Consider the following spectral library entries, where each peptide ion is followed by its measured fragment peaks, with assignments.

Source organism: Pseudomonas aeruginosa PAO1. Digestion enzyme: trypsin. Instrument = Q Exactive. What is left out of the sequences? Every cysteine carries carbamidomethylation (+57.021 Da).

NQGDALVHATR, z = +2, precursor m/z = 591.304
{158.092, 33} "y1-NH3+"
{160.075, 35}
{166.061, 34}
{175.119, 210} "y1+"
{178.086, 79}
{181.061, 51}
{184.071, 78}
{198.087, 35}
{202.082, 15}
{209.055, 138}
{209.102, 53} "internal-HA"
{215.113, 18} "a2+"
{223.107, 894}
{224.065, 15}
{225.097, 31} "b2-H2O+"
{226.082, 337} "b2-NH3+"
{230.077, 15}
{237.134, 86} "internal-VH"
{242.634, 37}
{243.108, 262} "b2+"
{244.092, 32} "internal-GDA"
{251.102, 84}
{265.094, 15}
{266.077, 48}
{276.166, 100} "y2+"
{283.102, 70} "b3-NH3+"
{284.087, 38}
{288.203, 128}
{292.170, 31} "y5++"
{300.130, 43} "b3+"
{301.114, 44} "internal-QGD"
{311.099, 18}
{327.130, 31}
{339.093, 40}
{347.203, 270} "y3+"
{355.123, 57}
{357.178, 39} "internal-GDAL"
{380.119, 101}
{381.102, 54}
{382.134, 36}
{384.228, 51} "y7++"
{398.129, 55} "b4-NH3+"
{410.130, 34}
{415.156, 48} "b4+"
{417.247, 17}
{424.146, 30}
{424.225, 29}
{435.118, 17}
{440.217, 15}
{441.168, 26}
{451.156, 63}
{452.141, 80}
{467.232, 81} "y4-NH3+"
{469.169, 49} "b5-NH3+"
{470.251, 15} "y9++"
{470.755, 33}
{484.262, 654} "y4+"
{486.193, 18} "b5+"
{525.279, 81} "y10-H2O++"
{525.772, 135} "y10-NH3++"
{530.768, 16}
{531.287, 53}
{539.274, 99}
{541.782, 17}
{544.762, 14}
{552.282, 59}
{553.276, 48}
{554.262, 28}
{561.786, 17}
{564.242, 17}
{565.769, 47}
{566.301, 30} "y5-NH3+"
{571.284, 42}
{573.785, 76}
{574.282, 122}
{582.796, 41} "prec-NH3++"
{583.331, 518} "y5+"
{588.309, 296}
{593.312, 65}
{628.179, 16}
{664.337, 18}
{696.412, 263} "y6+"
{703.335, 214}
{706.400, 18}
{750.427, 15} "y7-NH3+"
{767.451, 407} "y7+"
{818.363, 190}
{828.348, 31}
{882.478, 197} "y8+"
{914.398, 18}
{915.380, 133}
{921.492, 17} "y9-H2O+"
{922.482, 65}
{932.405, 434}
{939.499, 999} "y9+"
{940.692, 15}
{945.503, 53}
{949.483, 47}
{1050.523, 38} "y10-NH3+"
{1077.537, 60}
Est. probability: 99%

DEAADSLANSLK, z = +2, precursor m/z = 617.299
{157.133, 209}
{157.400, 20}
{171.077, 23}
{173.128, 44} "internal-SL-CO"
{175.119, 197}
{181.061, 164}
{185.055, 26}
{185.128, 176}
{198.087, 30}
{199.071, 53}
{201.033, 23}
{201.123, 35} "internal-SL"
{204.081, 31}
{217.082, 681} "a2+"
{218.058, 52}
{218.150, 52}
{232.074, 46}
{245.076, 999} "b2+"
{258.108, 35} "internal-AAD"
{260.197, 28} "y2+"
{288.202, 129}
{298.105, 44} "b3-H2O+"
{316.114, 370} "b3+"
{316.147, 44} "internal-DSL"
{347.102, 52}
{347.228, 92} "y3+"
{387.271, 94}
{440.209, 35}
{444.245, 29} "y4-NH3+"
{461.271, 131} "y4+"
{500.355, 54}
{513.913, 111}
{514.119, 40}
{515.758, 31}
{516.254, 40}
{524.758, 101}
{532.306, 233} "y5+"
{587.389, 281}
{588.256, 36}
{645.392, 94} "y6+"
{702.411, 274}
{732.424, 315} "y7+"
{761.335, 34}
{831.451, 127}
{847.451, 479} "y8+"
{888.475, 561}
{918.485, 423} "y9+"
{989.522, 386} "y10+"
{1013.484, 40}
{1014.480, 42}
{1048.503, 342}
{1119.547, 249}
Est. probability: 99%

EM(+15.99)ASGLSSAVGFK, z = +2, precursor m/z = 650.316
{159.091, 46}
{167.081, 315}
{175.119, 108}
{178.050, 65}
{195.076, 307}
{196.060, 396}
{213.087, 286} "b2-CH4SO+"
{228.098, 60}
{259.074, 999} "b2-H2O+"
{272.175, 69}
{277.086, 233} "b2+"
{330.111, 368} "b3-H2O+"
{351.202, 522} "y3+"
{399.134, 109}
{450.270, 119} "y4+"
{456.154, 263}
{481.400, 94}
{521.309, 69} "y5+"
{608.341, 88} "y6+"
{695.371, 528} "y7+"
{865.474, 483} "y9+"
{952.509, 379} "y10+"
{1023.547, 340} "y11+"
Est. probability: 99%